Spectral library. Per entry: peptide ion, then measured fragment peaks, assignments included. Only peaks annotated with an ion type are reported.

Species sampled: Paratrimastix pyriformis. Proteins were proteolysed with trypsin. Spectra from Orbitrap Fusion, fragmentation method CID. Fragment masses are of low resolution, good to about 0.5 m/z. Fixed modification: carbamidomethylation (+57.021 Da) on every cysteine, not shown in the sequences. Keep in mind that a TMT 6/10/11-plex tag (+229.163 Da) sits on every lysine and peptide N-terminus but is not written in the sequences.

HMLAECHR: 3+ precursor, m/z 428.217
  175.12,13 y1
  236.84,13 y3++
  249.83,29 b2++
  301.31,9 y4++
  306.41,74 b3++ or y7+++
  312.28,13 y2
  336.86,34 y5++
  341.88,50 b4++
  367.26,62 b1
  368.19,11 b1 isotope
  393.33,29 y6++
  406.27,32 b5++
  422.31,23 precursor-H2O+++
  458.66,17 y7++
  472.27,45 y3
  473.35,11 y3 isotope
  486.39,7 b6++
  498.27,99 b2
  499.30,20 b2 isotope
  554.88,15 b7++
  601.23,62 y4
  602.36,14 y4 isotope
  611.36,27 b3
  612.49,9 b3 isotope
  672.27,100 y5
  673.34,29 y5 isotope
  682.36,11 b4
  785.38,8 y6
Confidence: confident, 99%

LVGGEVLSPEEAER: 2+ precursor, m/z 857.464
  315.26,19 a1
  343.33,46 b1
  375.27,14 y3
  414.31,7 a2
  442.33,31 b2
  499.33,14 b3
  504.23,24 y4
  556.31,13 b4
  657.38,9 a5
  685.46,59 b5
  730.31,37 y6
  756.47,8 a6
  784.48,49 b6
  817.41,41 y7
  848.44,39 precursor-H2O++
  897.62,53 b7
  930.58,36 y8
  966.79,14 b8-H2O
  984.72,74 b8
  1029.63,48 y9
  1158.65,9 y10
  1210.79,27 b10
  1215.72,24 y11
  1272.71,100 y12
  1339.99,24 b11
  1353.84,7 y13-H2O
  1371.78,90 y13
  1372.74,14 y13 isotope
  1410.89,8 b12
  1539.93,26 b13
Confidence: confident, 99%

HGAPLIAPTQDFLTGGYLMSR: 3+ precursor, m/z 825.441
  445.27,11 b7++
  495.33,13 b3
  506.33,10 y4
  666.03,20 b11++
  705.39,10 b5
  726.33,15 y6
  783.37,24 y7
  793.77,100 y14++
  795.99,33 b13++
  875.34,14 b15++
  884.49,25 y8
  889.60,37 b7
  890.78,25 b7 isotope
  903.84,15 b16++
  997.55,9 y9
  1107.56,18 b19++
  1150.98,8 b20++
Confidence: confident, 99%

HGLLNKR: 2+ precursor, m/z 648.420
  339.33,5 a1
  367.29,12 b1
  424.27,4 b2
  509.35,3 a3
  532.49,3 y2
  537.31,11 b3
  639.86,100 precursor-H2O++
  759.56,8 y4
  764.62,4 b5
  872.55,5 y5
  912.56,4 y6-NH3
  929.69,32 y6
  1121.77,11 b6
Confidence: confident, 98%